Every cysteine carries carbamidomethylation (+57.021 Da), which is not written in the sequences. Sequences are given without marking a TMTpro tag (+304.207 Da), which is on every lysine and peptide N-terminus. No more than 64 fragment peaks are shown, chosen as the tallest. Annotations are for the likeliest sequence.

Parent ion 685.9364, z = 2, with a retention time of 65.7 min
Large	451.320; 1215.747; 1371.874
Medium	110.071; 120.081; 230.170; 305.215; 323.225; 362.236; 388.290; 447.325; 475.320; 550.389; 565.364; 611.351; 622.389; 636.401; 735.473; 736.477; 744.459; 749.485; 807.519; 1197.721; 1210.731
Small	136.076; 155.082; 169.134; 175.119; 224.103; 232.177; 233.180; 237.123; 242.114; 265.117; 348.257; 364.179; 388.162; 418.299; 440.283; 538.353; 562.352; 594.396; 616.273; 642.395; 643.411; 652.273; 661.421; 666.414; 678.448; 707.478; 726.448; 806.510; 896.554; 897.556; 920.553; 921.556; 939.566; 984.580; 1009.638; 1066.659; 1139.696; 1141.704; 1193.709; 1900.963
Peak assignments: 120.081 = immonium F, 305.215 = tag ion, 362.236 = b1+, 447.325 = a2+, 451.320 = y1+, 475.320 = b2+, 565.364 = y2+, 594.396 = a3+, 622.389 = b3+, 636.401 = y3+, 707.478 = a4+, 735.473 = b4+, 749.485 = y4+, 806.510 = b5+, 896.554 = y5+, 920.553 = b6+, 1009.638 = y6+
Best hit: GIFLANK
Est. probability: 0.99
Mods: only the fixed ones | Calculated mass: 1369.8579 Da | Error: +0.3 ppm | Explained intensity: 32% | Backbone bonds with an ion: 6 of 6

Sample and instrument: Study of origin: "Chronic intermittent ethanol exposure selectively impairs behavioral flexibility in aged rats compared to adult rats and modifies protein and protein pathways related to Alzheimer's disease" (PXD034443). Taxonomy: Rattus norvegicus. The sample: material: hippocampus; time: young adult (8 weeks old at start); tmt mix: ethanol gavage and water gavage rats; fraction: 22. The peptides result from digestion with trypsin. Acquired on Q Exactive HF.